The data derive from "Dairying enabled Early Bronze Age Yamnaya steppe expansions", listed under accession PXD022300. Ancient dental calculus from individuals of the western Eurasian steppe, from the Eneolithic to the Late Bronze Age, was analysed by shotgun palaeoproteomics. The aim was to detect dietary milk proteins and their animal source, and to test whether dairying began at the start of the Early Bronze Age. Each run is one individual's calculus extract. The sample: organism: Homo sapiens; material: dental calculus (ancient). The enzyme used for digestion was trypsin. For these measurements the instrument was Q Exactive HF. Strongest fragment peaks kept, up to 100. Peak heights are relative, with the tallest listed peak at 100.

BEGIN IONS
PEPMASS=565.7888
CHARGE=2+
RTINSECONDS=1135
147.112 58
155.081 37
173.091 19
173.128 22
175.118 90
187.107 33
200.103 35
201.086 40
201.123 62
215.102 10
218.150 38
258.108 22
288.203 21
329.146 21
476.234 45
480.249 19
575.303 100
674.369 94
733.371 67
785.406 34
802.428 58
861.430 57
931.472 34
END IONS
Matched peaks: 147.112 = y1; 218.150 = y2; 476.234 = y4; 575.303 = y5; 674.369 = y6; 802.428 = y7; 931.472 = y8; 200.103 = b3; 329.146 = b4; 201.123 = y2-17; 785.406 = y7-17; 173.091 = int AE-28; 201.086 = int AE; 258.108 = int EQ
Putative peptide: AGAEQVVEEAK
ID confidence: 0.99
Close rivals: none close
Mods: none; Formula: C47H79N13O19; Monoisotopic mass: 1129.5615 Da; Mass error: +1.4 ppm; Intensity explained: 65%; Order not fixed by the main ion series: A1-A3